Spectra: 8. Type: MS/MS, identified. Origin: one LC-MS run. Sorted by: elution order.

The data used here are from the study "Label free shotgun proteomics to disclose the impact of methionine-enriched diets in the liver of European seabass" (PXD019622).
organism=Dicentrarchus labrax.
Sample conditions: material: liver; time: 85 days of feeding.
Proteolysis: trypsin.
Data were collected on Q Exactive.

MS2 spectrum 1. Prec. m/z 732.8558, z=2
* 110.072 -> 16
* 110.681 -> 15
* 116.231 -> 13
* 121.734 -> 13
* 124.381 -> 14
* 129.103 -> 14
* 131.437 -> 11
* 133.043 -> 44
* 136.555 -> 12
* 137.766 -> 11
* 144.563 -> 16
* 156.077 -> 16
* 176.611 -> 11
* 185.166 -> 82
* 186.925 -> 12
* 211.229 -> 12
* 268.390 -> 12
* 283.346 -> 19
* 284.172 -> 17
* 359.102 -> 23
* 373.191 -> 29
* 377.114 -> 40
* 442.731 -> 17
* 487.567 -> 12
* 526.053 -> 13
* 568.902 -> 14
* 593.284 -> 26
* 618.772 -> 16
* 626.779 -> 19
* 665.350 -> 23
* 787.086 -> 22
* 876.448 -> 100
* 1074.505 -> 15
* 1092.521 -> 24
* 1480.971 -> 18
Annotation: 284.172 is y2 +HK, 665.350 is y5 +PHF, 876.448 is y7 +PN, 1092.521 is y9 +TD, 626.779 is y10^2+ +C[Carbamidomethyl], 373.191 is b3 +VIC[Carbamidomethyl], 129.103 is y1-H2O, 1074.505 is y9-H2O, 185.166 is a2, 359.102 is C[Carbamidomethyl]TD-H2O internal, 377.114 is C[Carbamidomethyl]TD internal, 593.284 is PNPHF internal, 110.072 is imm(H), 133.043 is imm(C(cam))
Interpretation: VIC[Carbamidomethyl]TDPNPHFHK - 0.90

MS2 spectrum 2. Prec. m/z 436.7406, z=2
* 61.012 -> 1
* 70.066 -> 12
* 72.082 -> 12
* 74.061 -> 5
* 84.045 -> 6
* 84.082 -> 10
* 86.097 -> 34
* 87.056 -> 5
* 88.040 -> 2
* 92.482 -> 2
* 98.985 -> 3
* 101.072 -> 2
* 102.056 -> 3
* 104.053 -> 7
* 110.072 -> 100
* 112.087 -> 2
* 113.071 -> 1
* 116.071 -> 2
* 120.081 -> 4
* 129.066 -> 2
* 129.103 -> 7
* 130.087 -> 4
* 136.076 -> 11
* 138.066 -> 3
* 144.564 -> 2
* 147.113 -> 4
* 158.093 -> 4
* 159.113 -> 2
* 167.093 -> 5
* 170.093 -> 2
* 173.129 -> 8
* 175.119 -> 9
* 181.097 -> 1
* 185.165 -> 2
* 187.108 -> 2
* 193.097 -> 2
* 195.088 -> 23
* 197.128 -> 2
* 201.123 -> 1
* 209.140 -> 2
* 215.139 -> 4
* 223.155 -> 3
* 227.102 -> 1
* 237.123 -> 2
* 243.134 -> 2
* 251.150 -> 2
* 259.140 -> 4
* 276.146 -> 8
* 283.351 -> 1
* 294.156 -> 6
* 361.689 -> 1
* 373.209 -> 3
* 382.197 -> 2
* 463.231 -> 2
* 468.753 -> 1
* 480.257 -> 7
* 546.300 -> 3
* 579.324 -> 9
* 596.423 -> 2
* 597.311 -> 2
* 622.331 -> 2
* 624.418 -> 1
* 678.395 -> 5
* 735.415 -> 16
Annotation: 175.119 is y1 +R, 480.257 is y4 +GFT, 579.324 is y5 +V, 678.395 is y6 +V, 735.415 is y7 +G, 195.088 is b2 +HG, 294.156 is b3 +V, 597.311 is b6 +VGF, 158.093 is y1-NH3, 259.140 is y2-NH3, 463.231 is y4-NH3, 276.146 is b3-H2O, 167.093 is a2, 72.082 is imm(V), 74.061 is imm(T), 110.072 is imm(H), 112.087 is imm(R-NH3), 120.081 is imm(F)
Interpretation: HGVVGFTR - 0.99

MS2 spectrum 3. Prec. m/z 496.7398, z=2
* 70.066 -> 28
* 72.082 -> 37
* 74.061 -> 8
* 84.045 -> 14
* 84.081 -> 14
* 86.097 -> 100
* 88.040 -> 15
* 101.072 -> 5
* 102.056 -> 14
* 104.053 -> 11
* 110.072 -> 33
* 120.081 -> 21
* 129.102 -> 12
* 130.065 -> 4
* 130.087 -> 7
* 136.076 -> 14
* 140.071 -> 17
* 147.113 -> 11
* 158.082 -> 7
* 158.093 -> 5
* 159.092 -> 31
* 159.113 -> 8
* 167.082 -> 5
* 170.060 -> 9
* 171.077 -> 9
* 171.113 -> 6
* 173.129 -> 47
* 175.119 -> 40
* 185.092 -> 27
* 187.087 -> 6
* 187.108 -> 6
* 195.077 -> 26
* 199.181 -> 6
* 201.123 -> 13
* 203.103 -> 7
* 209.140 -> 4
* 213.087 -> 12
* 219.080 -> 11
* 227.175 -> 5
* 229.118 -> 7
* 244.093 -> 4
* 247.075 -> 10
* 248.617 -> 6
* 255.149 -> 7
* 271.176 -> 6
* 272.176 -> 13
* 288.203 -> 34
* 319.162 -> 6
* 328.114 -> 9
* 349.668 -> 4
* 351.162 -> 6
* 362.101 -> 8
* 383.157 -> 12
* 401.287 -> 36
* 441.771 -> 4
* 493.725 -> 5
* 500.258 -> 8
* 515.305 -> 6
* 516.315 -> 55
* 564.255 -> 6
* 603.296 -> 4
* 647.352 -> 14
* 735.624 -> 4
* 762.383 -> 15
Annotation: 175.119 is y1 +R, 288.203 is y2 +I, 401.287 is y3 +I, 516.315 is y4 +D, 647.352 is y5 +M, 762.383 is y6 +D, 158.093 is y1-NH3, 271.176 is y2-NH3, 213.087 is b2-H2O, 328.114 is b3-H2O, 102.056 is a1, 203.103 is a2, 362.101 is DMD internal, 74.061 is imm(T), 84.045 is imm(E-H2O), 86.097 is imm(L/I), 88.040 is imm(D), 104.053 is imm(M)
Interpretation: ETDMDIIR - 0.99

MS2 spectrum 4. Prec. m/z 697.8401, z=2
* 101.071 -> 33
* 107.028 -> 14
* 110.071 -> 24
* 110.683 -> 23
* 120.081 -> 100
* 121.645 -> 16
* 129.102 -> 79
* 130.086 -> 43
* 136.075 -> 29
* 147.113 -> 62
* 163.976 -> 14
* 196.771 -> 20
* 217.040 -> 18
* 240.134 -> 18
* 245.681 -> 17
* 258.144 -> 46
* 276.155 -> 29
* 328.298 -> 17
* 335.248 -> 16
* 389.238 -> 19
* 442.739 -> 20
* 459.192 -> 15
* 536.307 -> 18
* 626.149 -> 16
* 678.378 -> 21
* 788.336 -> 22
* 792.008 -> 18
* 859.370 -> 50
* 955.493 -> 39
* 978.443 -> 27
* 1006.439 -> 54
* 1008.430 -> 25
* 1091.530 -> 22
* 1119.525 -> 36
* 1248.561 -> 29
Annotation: 147.113 is y1 +K, 276.155 is y2 +E, 389.238 is y3 +I, 536.307 is y4 +F, 678.378 is y6 +AA, 788.336 is b7, 859.370 is b8 +A, 1006.439 is b9 +F, 1119.525 is b10 +I, 1248.561 is b11 +E, 129.102 is y1-H2O, 130.086 is y1-NH3, 258.144 is y2-H2O, 978.443 is a9, 1091.530 is a10, 101.071 is imm(Q), 120.081 is imm(F)
Interpretation: DRQEGMAAFIEK - 0.99

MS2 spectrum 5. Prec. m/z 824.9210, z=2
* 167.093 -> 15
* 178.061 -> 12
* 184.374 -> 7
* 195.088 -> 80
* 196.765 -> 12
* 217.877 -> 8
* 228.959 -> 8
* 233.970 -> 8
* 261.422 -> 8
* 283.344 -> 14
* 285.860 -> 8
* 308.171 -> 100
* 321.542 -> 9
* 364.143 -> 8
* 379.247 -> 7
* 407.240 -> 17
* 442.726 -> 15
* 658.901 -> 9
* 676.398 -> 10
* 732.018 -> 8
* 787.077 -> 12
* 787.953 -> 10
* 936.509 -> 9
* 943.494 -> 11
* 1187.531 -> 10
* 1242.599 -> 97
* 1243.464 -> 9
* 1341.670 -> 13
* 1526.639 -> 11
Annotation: 943.494 is y7, 1242.599 is y10 +PSD, 1341.670 is y11 +V, 195.088 is b2 +GH, 308.171 is b3 +L, 407.240 is b4 +V, 167.093 is a2, 379.247 is a4
Interpretation: GHLVPSDEITVYYR - 0.90

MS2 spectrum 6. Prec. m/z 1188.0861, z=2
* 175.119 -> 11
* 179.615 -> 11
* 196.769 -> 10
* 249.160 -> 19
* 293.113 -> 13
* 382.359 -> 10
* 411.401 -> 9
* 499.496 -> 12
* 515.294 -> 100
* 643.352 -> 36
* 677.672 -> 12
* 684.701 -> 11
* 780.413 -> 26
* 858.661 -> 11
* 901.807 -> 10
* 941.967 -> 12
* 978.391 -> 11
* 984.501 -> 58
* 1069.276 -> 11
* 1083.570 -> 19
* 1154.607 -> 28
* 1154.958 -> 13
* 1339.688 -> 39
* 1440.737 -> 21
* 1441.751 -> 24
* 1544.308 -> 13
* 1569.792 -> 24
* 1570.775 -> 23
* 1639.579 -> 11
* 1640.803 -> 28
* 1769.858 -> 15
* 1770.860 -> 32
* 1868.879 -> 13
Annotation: 175.119 is y1 +R, 515.294 is y5, 643.352 is y6 +Q, 780.413 is y7 +H, 984.501 is y9 +GF, 1083.570 is y10 +V, 1154.607 is y11 +A, 1339.688 is y13 +GQ, 1440.737 is y14 +T, 1640.803 is y16 +AE, 1769.858 is y17 +E, 941.967 is y18^2+ +L, 249.160 is a2, 293.113 is YE internal, 1441.751 is y14 13C, 1770.860 is y17 13C
Interpretation: LYESLEAETGQAVGFHQPGSVR - 0.99

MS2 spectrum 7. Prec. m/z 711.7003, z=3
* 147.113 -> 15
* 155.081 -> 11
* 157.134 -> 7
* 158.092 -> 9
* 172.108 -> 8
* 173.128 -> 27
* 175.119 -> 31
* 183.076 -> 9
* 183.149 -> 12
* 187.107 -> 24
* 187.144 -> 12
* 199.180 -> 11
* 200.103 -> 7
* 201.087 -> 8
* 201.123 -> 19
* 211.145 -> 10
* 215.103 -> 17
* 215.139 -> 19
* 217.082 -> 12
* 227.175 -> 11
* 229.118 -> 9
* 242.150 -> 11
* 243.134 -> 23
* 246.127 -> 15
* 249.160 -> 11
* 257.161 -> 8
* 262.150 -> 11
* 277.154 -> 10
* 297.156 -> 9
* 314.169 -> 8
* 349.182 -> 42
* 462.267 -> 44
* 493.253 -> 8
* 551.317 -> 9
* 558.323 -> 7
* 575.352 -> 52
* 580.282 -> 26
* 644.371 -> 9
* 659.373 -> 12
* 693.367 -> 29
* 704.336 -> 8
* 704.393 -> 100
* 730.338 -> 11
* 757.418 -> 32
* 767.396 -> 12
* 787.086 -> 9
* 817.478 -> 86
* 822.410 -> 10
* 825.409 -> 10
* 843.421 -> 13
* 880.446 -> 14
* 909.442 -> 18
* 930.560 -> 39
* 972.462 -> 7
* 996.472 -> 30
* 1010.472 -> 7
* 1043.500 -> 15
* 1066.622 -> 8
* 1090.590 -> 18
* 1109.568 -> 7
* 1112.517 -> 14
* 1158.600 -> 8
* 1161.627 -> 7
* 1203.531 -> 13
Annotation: 175.119 is y1 +R, 262.150 is y2 +S, 349.182 is y3 +S, 462.267 is y4 +L, 575.352 is y5 +I, 704.393 is y6 +E, 817.478 is y7 +I, 930.560 is y8 +L, 1090.590 is y9 +C[Carbamidomethyl], 1161.627 is y10 +A, 201.087 is b2 +EA, 314.169 is b3 +I, 843.421 is b9, 972.462 is b10 +E, 1043.500 is b11 +A, 1203.531 is b12 +C[Carbamidomethyl], 158.092 is y1-NH3, 558.323 is y5-NH3, 183.076 is b2-H2O, 277.154 is b6-NH3^2+, 825.409 is b9-H2O, 173.128 is LS-CO internal, 199.180 is LI-CO internal, 201.123 is LS internal, 215.139 is IE-CO internal, 217.082 is TD internal, 227.175 is LI internal, 243.134 is IE internal, 257.161 is KGA internal
Interpretation: EAIKGAGTDEAC[Carbamidomethyl]LIEILSSR - 0.99

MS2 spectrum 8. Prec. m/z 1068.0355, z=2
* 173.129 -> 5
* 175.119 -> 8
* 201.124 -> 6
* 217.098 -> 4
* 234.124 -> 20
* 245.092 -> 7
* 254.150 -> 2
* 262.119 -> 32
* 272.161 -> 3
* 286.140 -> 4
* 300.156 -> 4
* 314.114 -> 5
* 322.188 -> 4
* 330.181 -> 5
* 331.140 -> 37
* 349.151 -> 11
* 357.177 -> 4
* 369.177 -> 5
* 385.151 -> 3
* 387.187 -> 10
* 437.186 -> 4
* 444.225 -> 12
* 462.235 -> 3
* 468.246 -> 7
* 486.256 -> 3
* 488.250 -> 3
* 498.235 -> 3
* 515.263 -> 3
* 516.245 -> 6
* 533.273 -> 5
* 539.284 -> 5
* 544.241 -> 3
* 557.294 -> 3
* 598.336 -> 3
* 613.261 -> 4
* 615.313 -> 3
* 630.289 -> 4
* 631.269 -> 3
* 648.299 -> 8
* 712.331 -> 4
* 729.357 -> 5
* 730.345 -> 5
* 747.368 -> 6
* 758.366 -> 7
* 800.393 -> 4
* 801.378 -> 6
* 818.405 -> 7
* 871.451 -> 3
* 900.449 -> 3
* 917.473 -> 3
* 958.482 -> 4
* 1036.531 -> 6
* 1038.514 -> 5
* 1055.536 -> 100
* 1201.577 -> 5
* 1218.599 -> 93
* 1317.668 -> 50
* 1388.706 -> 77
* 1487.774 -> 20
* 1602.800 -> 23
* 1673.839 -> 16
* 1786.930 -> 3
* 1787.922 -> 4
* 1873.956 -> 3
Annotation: 175.119 is y1 +R, 322.188 is y2 +F, 598.336 is y4 +YL, 758.366 is y5 +C[Carbamidomethyl], 871.451 is y6 +I, 958.482 is y7 +S, 1055.536 is y8 +P, 1218.599 is y9 +Y, 1317.668 is y10 +V, 1388.706 is y11 +A, 1487.774 is y12 +V, 1602.800 is y13 +D, 1673.839 is y14 +A, 1786.930 is y15 +L, 1873.956 is y16 +S, 262.119 is b2 +NF, 349.151 is b3 +S, 462.235 is b4 +L, 533.273 is b5 +A, 648.299 is b6 +D, 747.368 is b7 +V, 818.405 is b8 +A, 917.473 is b9 +V, 1038.514 is y8-NH3, 1201.577 is y9-NH3, 245.092 is b2-NH3, 331.140 is b3-H2O, 444.225 is b4-H2O, 515.263 is b5-H2O, 516.245 is b5-NH3, 630.289 is b6-H2O, 631.269 is b6-NH3, 729.357 is b7-H2O, 730.345 is b7-NH3, 800.393 is b8-H2O, 801.378 is b8-NH3, 900.449 is b9-NH3, 234.124 is a2, 173.129 is SL-CO internal, 201.124 is SL internal, 254.150 is SLA-H2O internal, 272.161 is SLA internal, 286.140 is ADV internal, 300.156 is LAD internal, 357.177 is ADVA internal, 387.187 is SLAD internal, 437.186 is IC[Carbamidomethyl]Y internal, 1787.922 is y15 13C
Interpretation: NFSLADVAVYPSIC[Carbamidomethyl]YLFR - 0.99